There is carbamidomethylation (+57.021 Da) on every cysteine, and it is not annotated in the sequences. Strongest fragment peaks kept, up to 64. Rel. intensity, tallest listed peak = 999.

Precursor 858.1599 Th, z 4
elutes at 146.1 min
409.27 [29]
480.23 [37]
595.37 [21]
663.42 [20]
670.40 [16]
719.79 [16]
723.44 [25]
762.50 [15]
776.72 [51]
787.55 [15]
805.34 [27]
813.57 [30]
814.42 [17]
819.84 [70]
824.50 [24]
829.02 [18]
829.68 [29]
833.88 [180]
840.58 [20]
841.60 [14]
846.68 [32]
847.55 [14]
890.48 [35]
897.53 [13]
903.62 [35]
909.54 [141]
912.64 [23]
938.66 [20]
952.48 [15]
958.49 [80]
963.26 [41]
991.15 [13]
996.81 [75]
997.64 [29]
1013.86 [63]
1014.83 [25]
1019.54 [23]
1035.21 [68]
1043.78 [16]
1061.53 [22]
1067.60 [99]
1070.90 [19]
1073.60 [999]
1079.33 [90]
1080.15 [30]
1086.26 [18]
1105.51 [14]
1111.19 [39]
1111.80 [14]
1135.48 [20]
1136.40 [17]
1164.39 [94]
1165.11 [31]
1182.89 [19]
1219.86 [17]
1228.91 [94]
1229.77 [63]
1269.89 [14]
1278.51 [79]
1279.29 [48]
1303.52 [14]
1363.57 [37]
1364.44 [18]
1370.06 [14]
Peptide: VLNDDFGLVEGLMTTIHAYTGDQN(deam)TQDAPHR 0.40; or VLNDDFGLVEGLMTTIHAYTGDQ(deam)NTQDAPHR 0.25; or VLNDDFGLVEGLMTTIHAYTGDQNTQDAPHR as its M+1 isotope 0.10; or VLN(deam)DDFGLVEGLMTTIHAYTGDQNTQDAPHR 0.05; or something else 0.20
Annotation under the best match: 409.27 y3; 480.23 y4; 595.37 y5; 723.44 y6; 824.50 y7; 909.54 y25^3; 958.49 y26^3; 1067.60 y9; 1073.60 y29^3; 1079.33 y19^2; 1164.39 y21^2 or y10-H2O; 1228.91 y22^2; 1278.51 y23^2; 1363.57 y25^2

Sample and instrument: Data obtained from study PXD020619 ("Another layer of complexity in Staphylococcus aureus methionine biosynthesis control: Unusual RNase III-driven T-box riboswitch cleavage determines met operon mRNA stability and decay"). Organism(s): Staphylococcus aureus subsp. aureus str. Newman. Proteolysis: trypsin. Which fragmentation method? CID. Fragment m/z values are accurate only to about 0.5.